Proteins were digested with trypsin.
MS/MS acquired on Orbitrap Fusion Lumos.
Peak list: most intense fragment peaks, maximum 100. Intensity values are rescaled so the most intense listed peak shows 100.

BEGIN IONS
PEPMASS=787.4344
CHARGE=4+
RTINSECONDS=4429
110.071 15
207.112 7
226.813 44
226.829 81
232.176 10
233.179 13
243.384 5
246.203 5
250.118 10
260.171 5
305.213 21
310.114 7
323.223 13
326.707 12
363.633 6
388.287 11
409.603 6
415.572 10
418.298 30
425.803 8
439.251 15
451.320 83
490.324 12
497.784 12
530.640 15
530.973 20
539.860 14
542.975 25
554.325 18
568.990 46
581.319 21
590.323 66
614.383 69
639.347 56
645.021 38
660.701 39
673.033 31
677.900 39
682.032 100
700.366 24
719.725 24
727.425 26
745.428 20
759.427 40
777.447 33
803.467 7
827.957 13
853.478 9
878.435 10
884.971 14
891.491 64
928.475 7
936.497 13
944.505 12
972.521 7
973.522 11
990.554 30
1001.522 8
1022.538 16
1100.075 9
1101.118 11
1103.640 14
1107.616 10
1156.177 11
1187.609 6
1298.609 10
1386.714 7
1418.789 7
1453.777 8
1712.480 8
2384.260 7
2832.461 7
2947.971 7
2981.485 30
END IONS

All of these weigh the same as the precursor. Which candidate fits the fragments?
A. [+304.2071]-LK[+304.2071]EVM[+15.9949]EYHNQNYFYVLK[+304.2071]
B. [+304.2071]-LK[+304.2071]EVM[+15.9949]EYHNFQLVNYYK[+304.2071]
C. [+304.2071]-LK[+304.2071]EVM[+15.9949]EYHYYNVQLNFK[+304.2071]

B.

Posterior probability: 99%
Peak annotations:
110.07	imm. H
305.21	whole tag
418.30	b1
425.80	b2^2+
451.32	y1
490.32	b3^2+
539.86	b4^2+
590.32	b9^3+
614.38	y2
639.35	b10^3+
677.90	b6^2+
682.03	b11^3+
719.73	b12^3+
759.43	b7^2+
777.45	y3
827.96	b8^2+
884.97	b9^2+
891.49	y4
973.52	y5-NH3
990.55	y5
1022.54	b11^2+
1103.64	y6